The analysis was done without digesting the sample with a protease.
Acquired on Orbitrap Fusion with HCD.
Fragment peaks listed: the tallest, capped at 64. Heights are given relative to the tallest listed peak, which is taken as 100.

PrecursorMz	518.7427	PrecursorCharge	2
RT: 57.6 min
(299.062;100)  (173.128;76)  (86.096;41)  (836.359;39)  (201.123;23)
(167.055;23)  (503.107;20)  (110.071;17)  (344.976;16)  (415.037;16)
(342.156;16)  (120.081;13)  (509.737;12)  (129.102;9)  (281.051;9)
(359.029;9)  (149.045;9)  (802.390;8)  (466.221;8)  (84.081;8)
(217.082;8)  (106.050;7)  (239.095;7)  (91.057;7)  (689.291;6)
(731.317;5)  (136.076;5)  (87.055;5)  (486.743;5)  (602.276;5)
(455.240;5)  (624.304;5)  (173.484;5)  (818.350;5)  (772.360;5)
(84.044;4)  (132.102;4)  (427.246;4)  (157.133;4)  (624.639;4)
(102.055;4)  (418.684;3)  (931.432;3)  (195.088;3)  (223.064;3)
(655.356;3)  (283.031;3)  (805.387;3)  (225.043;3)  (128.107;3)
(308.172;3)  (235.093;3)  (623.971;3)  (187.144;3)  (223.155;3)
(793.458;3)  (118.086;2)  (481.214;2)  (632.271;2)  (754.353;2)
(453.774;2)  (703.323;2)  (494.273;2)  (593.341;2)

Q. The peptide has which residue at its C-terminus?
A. Residue: serine (S).

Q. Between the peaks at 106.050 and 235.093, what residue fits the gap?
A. A difference of 129.043 is observed; it matches glutamate (E), residue mass 129.043.

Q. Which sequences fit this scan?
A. SLFGHLM[Oxidation]ES
How sure: confident

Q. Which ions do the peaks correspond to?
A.
84.044: imm E-H2O
86.096: imm L/I
102.055: imm E
106.050: y1
110.071: imm H
120.081: imm F
173.128: a2
195.088: int(GH)
201.123: b2
217.082: y2-H2O
235.093: y2
308.172: int(GHL)
342.156: int(FGH)
418.684: y7^2
455.240: int(LFGH)
466.221: b8^2
486.743: prec-CH4SO^2
509.737: prec-H2O^2
632.271: y5
655.356: b6
689.291: y6
772.360: y7-CH4SO
802.390: b7
818.350: y7-H2O
836.359: y7
931.432: b8